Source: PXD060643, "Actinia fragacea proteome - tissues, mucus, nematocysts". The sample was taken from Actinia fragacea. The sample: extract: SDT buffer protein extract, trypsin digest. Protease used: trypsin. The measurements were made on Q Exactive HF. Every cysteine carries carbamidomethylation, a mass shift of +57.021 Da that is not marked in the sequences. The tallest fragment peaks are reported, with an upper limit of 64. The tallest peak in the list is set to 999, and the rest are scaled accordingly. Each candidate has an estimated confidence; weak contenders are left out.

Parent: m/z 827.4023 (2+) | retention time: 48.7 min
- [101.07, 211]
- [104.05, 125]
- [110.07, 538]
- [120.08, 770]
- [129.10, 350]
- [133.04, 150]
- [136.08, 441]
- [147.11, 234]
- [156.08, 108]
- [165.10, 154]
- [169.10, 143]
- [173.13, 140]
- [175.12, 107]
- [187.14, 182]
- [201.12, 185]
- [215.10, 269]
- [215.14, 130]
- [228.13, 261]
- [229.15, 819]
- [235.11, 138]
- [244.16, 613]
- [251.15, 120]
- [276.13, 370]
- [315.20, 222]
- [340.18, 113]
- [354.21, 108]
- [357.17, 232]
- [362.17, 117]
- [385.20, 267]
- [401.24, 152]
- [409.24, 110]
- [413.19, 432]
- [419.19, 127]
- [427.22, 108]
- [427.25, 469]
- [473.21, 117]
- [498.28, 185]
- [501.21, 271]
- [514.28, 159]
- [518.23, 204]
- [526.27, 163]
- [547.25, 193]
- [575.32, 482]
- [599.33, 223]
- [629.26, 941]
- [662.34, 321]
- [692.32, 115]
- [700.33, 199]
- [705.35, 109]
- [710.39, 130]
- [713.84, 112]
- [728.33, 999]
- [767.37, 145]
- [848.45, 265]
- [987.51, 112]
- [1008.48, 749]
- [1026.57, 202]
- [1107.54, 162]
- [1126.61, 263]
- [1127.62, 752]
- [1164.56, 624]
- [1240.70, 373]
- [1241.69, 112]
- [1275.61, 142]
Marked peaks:
m/z 147.11: y1
m/z 244.16: y2
m/z 315.20: y3
m/z 575.32: y5
m/z 662.34: y6
m/z 848.45: y8
m/z 1008.48: y9
m/z 1107.54: y10
m/z 1164.56: y11
m/z 215.10: b2
m/z 362.17: b3
m/z 547.25: b5
m/z 129.10: y1-H2O
m/z 1275.61: y12-NH3
m/z 419.19: internal SPYA
m/z 101.07: immonium Q
m/z 120.08: immonium F
m/z 133.04: immonium C(cam)
m/z 136.08: immonium Y
Suggested sequence: VDFQGVCSVSPYAPK (99%)
Molecular formula: C74H112N18O23S
Calculated mass: 1652.7868 Da
Precursor error: +1.9 ppm
Intensity explained: 36%
Bond coverage: 11 of 14
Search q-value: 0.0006
Stretches of unproven order: V1-D2, S8-V9, P11-Y12